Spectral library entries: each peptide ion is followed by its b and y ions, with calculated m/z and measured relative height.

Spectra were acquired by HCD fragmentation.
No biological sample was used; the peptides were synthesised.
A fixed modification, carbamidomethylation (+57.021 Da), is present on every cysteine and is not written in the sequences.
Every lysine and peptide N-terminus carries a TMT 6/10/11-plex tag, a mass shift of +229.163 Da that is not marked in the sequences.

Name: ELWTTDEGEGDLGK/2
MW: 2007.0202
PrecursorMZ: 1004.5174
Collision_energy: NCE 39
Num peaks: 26
359.21 100 b1
376.28 22 y1
433.30 36 y2
472.30 71 b2
546.38 57 y3
658.38 30 b3
661.41 6 y4
718.43 19 y5
759.42 14 b4
847.47 5 y6
860.47 5 b5
904.49 17 y7
975.50 22 b6
1033.54 15 y8
1104.54 7 b7
1148.56 7 y9
1161.56 3 b8
1249.61 8 y10
1290.61 4 b9
1347.63 1 b10
1350.66 9 y11
1462.65 8 b11
1536.74 4 y12
1575.74 1 b12
1632.76 1 b13
1649.82 2 y13

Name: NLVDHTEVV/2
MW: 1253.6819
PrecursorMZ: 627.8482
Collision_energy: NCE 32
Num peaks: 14
118.09 1 y1
217.15 4 y2
344.21 1 b1
404.73 32 b5^2+
455.25 37 b6^2+
457.30 4 b2
519.77 100 b7^2+
556.37 7 b3
569.31 37 b8^2+
584.30 1 y5
671.39 30 b4
808.45 9 b5
909.50 2 b6
1038.54 1 b7

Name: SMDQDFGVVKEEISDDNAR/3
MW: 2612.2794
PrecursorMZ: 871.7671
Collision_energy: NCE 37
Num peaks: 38
175.12 57 y1
246.16 10 y2
317.20 29 b1
360.20 100 y3
448.24 14 b2
475.23 70 y4
563.27 83 b3
590.25 7 y5
677.28 18 y6
691.33 11 b4
703.36 14 y10^2+
752.89 23 y11^2+
783.42 22 b10^2+
790.37 26 y7
802.43 5 y12^2+
806.36 90 b5
830.94 12 y13^2+
847.94 17 b11^2+
904.47 55 y14^2+
912.47 30 b12^2+
919.41 21 y8
953.42 17 b6
961.99 4 y15^2+
969.01 12 b13^2+
1010.45 32 b7
1012.52 7 b14^2+
1026.02 20 y16^2+
1048.45 22 y9
1070.04 21 b15^2+
1083.53 6 y17^2+
1109.51 25 b8
1127.55 26 b16^2+
1149.05 4 y18^2+
1184.57 9 b17^2+
1208.58 12 b9
1220.09 22 b18^2+
1405.71 10 y10
1504.78 10 y11

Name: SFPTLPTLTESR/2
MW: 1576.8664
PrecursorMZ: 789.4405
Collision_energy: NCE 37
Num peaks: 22
175.12 28 y1
262.15 66 y2
317.20 100 b1
391.19 5 y3
402.22 2 y7^2+
464.27 76 b2
492.24 6 y4
561.32 4 b3
605.33 6 y5
631.34 1 y11^2+
662.37 37 b4
706.37 4 y6
803.43 48 y7
872.51 2 b6
916.51 10 y8
973.56 12 b7
1017.56 12 y9
1086.64 3 b8
1114.61 89 y10
1187.69 3 b9
1261.68 22 y11
1316.73 5 b10

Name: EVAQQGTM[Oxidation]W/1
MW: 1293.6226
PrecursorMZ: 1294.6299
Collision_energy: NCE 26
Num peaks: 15
352.13 4 y2
359.21 18 b1
453.18 1 y3
458.28 31 b2
510.20 2 y4
529.32 35 b3
638.26 8 y5
657.38 71 b4
766.32 9 y6
785.44 100 b5
837.36 8 y7
842.46 40 b6
936.42 8 y8
943.50 72 b7
1090.54 55 b8

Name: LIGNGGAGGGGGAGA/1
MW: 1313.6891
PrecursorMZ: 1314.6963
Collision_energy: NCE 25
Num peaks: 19
343.25 31 b1
456.34 78 b2
503.22 13 y8
513.36 23 b3
627.40 66 b4
631.28 16 y10
684.42 17 b5
688.30 16 y11
741.45 42 b6
812.48 86 b7
859.37 54 y13
869.50 48 b8
926.53 25 b9
972.45 47 y14
983.55 34 b10
1040.57 43 b11
1097.59 30 b12
1168.63 100 b13
1225.65 50 b14

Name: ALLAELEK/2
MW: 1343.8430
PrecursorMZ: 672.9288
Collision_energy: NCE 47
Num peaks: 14
301.21 100 b1
376.28 31 y1
414.29 77 b2
505.32 16 y2
527.38 40 b3
598.41 26 b4
618.40 13 y3
727.46 26 b5
747.45 7 y4
818.48 10 y5
840.54 4 b6
931.57 4 y6
969.58 2 b7
1044.65 2 y7

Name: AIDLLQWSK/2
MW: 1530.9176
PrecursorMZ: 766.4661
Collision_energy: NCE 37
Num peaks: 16
301.21 42 b1
376.28 25 y1
414.29 21 b2
463.31 38 y2
529.32 100 b3
642.40 45 b4
649.39 42 y3
755.49 39 b5
777.45 34 y4
883.55 41 b6
890.53 21 y5
1003.61 32 y6
1069.62 11 b7
1118.64 19 y7
1156.66 6 b8
1231.72 12 y8

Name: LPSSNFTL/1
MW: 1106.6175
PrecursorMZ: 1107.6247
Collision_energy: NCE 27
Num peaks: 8
343.25 82 b1
440.31 5 b2
527.34 11 b3
614.37 14 b4
728.41 24 b5
765.38 100 y7
875.48 34 b6
976.53 24 b7

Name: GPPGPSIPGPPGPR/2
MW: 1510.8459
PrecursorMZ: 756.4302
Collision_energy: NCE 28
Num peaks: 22
175.12 4 y1
272.17 3 y2
287.19 66 b1
384.24 20 b2
426.25 2 y4
523.30 6 y5
538.32 14 b4
564.81 6 y12^2+
580.32 3 y6
613.34 100 y13^2+
677.37 40 y7
722.40 8 b6
790.46 3 y8
835.49 44 b7
877.49 2 y9
974.54 10 y10
989.56 11 b9
1031.56 8 y11
1086.61 3 b10
1128.62 17 y12
1225.67 24 y13
1337.74 3 b13

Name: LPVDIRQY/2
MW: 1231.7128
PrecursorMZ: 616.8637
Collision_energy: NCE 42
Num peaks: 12
182.08 7 y1
310.14 9 y2
343.25 96 b1
440.31 7 b2
462.30 4 b6^2+
466.24 7 y3
539.38 9 b3
579.32 100 y4
654.40 58 b4
694.35 4 y5
767.49 5 b5
890.47 11 y7

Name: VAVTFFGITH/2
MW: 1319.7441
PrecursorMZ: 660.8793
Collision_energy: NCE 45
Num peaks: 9
156.08 100 y1
257.12 26 y2
329.24 32 b1
400.28 47 b2
499.34 34 b3
600.39 31 b4
747.46 13 b5
894.53 3 b6
951.55 5 b7

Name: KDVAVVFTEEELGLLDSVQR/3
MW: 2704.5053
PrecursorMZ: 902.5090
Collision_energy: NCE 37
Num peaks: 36
175.12 10 y1
294.22 2 b1^2+
303.18 3 y2
351.73 35 b2^2+
401.27 15 b3^2+
402.25 2 y3
436.78 66 b4^2+
486.32 100 b5^2+
489.28 46 y4
535.85 88 b6^2+
587.43 3 b1
604.30 11 y5
609.39 33 b7^2+
659.91 16 b8^2+
702.46 8 b2
717.39 15 y6
724.43 18 b9^2+
788.95 22 b10^2+
801.52 3 b3
830.47 11 y7
853.47 22 b11^2+
872.56 14 b4
887.49 43 y8
910.02 2 b12^2+
938.53 5 b13^2+
971.63 17 b5
1000.58 23 y9
1070.70 15 b6
1129.62 12 y10
1217.77 5 b7
1258.66 11 y11
1387.71 7 y12
1447.86 1 b9
1488.75 8 y13
1635.82 6 y14
1734.89 2 y15